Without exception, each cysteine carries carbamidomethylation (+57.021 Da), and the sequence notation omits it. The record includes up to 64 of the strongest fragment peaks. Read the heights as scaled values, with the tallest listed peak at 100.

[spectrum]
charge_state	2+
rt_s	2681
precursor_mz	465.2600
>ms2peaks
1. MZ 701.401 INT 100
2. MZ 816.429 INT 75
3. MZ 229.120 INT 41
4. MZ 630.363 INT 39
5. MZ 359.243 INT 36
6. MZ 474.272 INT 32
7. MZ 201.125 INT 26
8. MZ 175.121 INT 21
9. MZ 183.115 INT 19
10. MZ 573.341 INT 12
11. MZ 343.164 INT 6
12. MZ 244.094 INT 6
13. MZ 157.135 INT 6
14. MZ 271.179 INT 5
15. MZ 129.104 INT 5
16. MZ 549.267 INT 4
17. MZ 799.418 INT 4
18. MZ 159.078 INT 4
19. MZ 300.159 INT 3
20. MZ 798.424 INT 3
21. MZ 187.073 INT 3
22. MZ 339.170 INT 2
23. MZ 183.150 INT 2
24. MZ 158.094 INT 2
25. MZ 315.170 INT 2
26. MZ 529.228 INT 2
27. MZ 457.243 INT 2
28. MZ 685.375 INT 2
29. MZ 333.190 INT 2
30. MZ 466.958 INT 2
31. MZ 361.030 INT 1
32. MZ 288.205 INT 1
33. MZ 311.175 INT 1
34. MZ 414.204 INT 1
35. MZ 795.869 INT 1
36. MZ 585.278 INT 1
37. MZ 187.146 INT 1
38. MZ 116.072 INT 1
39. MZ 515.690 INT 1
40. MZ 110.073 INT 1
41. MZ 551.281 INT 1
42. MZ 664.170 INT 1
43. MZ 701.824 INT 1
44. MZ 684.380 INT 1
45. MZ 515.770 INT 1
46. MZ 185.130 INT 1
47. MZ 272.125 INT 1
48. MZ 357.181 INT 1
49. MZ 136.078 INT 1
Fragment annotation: 175.121 -> y1 +R, 288.205 -> y2 +L, 359.243 -> y3 +A, 474.272 -> y4 +D, 573.341 -> y5 +V, 630.363 -> y6 +G, 701.401 -> y7 +A, 816.429 -> y8 +D, 229.120 -> b2 +ID, 300.159 -> b3 +A, 357.181 -> b4 +G, 158.094 -> y1-NH3, 271.179 -> y2-NH3, 457.243 -> y4-NH3, 684.380 -> y7-NH3, 798.424 -> y8-H2O, 339.170 -> b4-H2O, 201.125 -> a2, 157.135 -> int AL-CO, 159.078 -> int DA-CO, 185.130 -> int AL, 187.073 -> int DA, 244.094 -> int DAG, 272.125 -> int GVD, 343.164 -> int DAGV
Best hit: IDAGVDALR
Probability correct: 99%
Modified residues: none
Monoisotopic mass: 928.4978 Da
Error: +8.2 ppm
Share of listed intensity explained: 87%
Taxon: Homo sapiens
Measured neutral mass: 928.505 Da
Order not shown by the fragments: none

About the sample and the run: Sample from Homo sapiens. The experiment used HCD for fragmentation.